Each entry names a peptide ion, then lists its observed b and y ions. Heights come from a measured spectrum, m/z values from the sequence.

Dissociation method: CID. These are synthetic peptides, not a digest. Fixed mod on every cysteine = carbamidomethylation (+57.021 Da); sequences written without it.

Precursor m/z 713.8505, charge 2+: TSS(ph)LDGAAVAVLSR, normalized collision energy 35
Peak: 262.151 / 17 "y2"
Peak: 356.085 / 2 "b3"
Peak: 358.227 / 3 "y7++"
Peak: 375.235 / 51 "y3"
Peak: 469.169 / 3 "b4"
Peak: 474.303 / 44 "y4"
Peak: 536.311 / 2 "y11++"
Peak: 545.341 / 100 "y5"
Peak: 584.196 / 23 "b5"
Peak: 619.811 / 19 "y12++"
Peak: 641.218 / 2 "b6"
Peak: 644.409 / 60 "y6"
Peak: 663.327 / 1 "y13++"
Peak: 715.446 / 3 "y7"
Peak: 783.292 / 4 "b8"
Peak: 786.483 / 14 "y8"
Peak: 843.505 / 54 "y9"
Peak: 882.360 / 9 "b9"
Peak: 953.398 / 6 "b10"
Peak: 958.532 / 46 "y10"
Peak: 1052.466 / 10 "b11"
Peak: 1071.616 / 8 "y11"
Peak: 1165.550 / 6 "b12"
Peak: 1238.614 / 4 "y12"
Peak: 1252.582 / 2 "b13"

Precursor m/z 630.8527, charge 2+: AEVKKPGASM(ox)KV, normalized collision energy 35
Peak: 201.087 / 13 "b2"
Peak: 300.155 / 6 "b3"
Peak: 428.250 / 6 "b4"
Peak: 480.249 / 3 "y4"
Peak: 481.279 / 6 "y9++"
Peak: 530.813 / 100 "y10++"
Peak: 556.345 / 23 "b5"
Peak: 572.313 / 84 "b11++"
Peak: 608.307 / 10 "y6"
Peak: 705.360 / 81 "y7"
Peak: 781.457 / 6 "b8"
Peak: 833.455 / 35 "y8"
Peak: 961.550 / 10 "y9"
Peak: 1015.524 / 3 "b10"

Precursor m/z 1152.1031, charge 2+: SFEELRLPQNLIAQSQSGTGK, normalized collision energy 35
Peak: 362.203 / 5 "y4"
Peak: 449.235 / 13 "y5"
Peak: 493.193 / 3 "b4"
Peak: 545.299 / 9 "y11++"
Peak: 577.294 / 6 "y6"
Peak: 606.277 / 2 "b5"
Peak: 607.812 / 2 "b10++"
Peak: 664.326 / 42 "y7"
Peak: 666.349 / 1 "y13++"
Peak: 720.896 / 3 "b12++"
Peak: 756.414 / 3 "b13++"
Peak: 762.378 / 47 "b6"
Peak: 771.418 / 1 "y15++"
Peak: 792.385 / 10 "y8"
Peak: 820.444 / 4 "b14++"
Peak: 849.468 / 10 "y16++"
Peak: 863.422 / 75 "y9"
Peak: 863.960 / 28 "b15++"
Peak: 875.462 / 53 "b7"
Peak: 906.010 / 50 "y17++"
Peak: 927.989 / 1 "b16++"
Peak: 970.532 / 29 "y18++"
Peak: 971.505 / 2 "b17++"
Peak: 972.515 / 4 "b8"
Peak: 976.506 / 26 "y10"
Peak: 1035.053 / 6 "y19++"
Peak: 1050.540 / 4 "b19++"
Peak: 1079.050 / 6 "b20++"
Peak: 1089.590 / 16 "y11"
Peak: 1100.573 / 18 "b9"
Peak: 1108.587 / 13 "y20++"
Peak: 1203.633 / 11 "y12"
Peak: 1214.616 / 18 "b10"
Peak: 1327.700 / 29 "b11"
Peak: 1331.691 / 2 "y13"
Peak: 1428.744 / 51 "y14"
Peak: 1440.785 / 100 "b12"
Peak: 1511.822 / 42 "b13"
Peak: 1541.828 / 15 "y15"
Peak: 1639.880 / 48 "b14"
Peak: 1697.929 / 5 "y16"
Peak: 1726.912 / 10 "b15"
Peak: 1854.971 / 14 "b16"
Peak: 1942.003 / 7 "b17"
Peak: 1999.024 / 3 "b18"